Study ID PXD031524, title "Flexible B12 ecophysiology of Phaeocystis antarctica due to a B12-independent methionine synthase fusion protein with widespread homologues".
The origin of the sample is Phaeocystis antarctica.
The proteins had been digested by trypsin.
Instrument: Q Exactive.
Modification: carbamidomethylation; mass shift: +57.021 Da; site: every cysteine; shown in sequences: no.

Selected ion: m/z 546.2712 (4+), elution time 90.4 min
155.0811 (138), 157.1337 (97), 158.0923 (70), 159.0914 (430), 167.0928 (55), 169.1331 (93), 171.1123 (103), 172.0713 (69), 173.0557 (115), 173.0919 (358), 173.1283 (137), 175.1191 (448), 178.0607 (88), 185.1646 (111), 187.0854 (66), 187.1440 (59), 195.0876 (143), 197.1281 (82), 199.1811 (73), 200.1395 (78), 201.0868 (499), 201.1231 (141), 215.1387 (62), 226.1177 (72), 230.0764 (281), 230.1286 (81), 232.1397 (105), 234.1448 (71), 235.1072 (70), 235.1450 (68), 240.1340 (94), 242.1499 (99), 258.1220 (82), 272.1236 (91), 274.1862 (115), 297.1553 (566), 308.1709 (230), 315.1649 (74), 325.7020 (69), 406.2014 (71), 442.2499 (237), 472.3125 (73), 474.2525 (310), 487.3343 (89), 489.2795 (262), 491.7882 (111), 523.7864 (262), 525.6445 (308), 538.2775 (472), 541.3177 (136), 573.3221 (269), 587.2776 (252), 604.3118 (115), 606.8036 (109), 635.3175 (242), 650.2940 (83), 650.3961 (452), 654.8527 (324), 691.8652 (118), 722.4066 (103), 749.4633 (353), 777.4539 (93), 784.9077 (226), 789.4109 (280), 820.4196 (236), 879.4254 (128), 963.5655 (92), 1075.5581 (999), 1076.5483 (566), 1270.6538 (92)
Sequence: GDGIAEAWLGHPVFQDKEGR [firm]
Modified residues: none | Matched intensity: 43% | Bonds covered: 13 of 19 | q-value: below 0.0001 | Protein: Photosystem II CP47 reaction center protein (psbB, G9FIA1) | Residues: 333-352 | Organism: Phaeocystis antarctica | Precursor neutral mass: 2181.056 Da
Labelled peaks: 1075.56 -> y9, 297.16 -> int KEG-H2O, 538.28 -> y9 2+, 175.12 -> y1, 159.09 -> immonium W, 230.08 -> b3, 489.28 -> y4, 587.28 -> y5-NH3, 635.32 -> y11 2+, 820.42 -> y14 2+, 308.17 -> int LGH, 784.91 -> y13 2+, 879.43 -> y7, 691.87 -> y12 2+, 604.31 -> y5, 173.06 -> b2, 606.80 -> y10 2+, 232.14 -> y2, 242.15 -> int GIA, 272.12 -> int AEA, 315.16 -> int KEG, 158.09 -> y1-NH3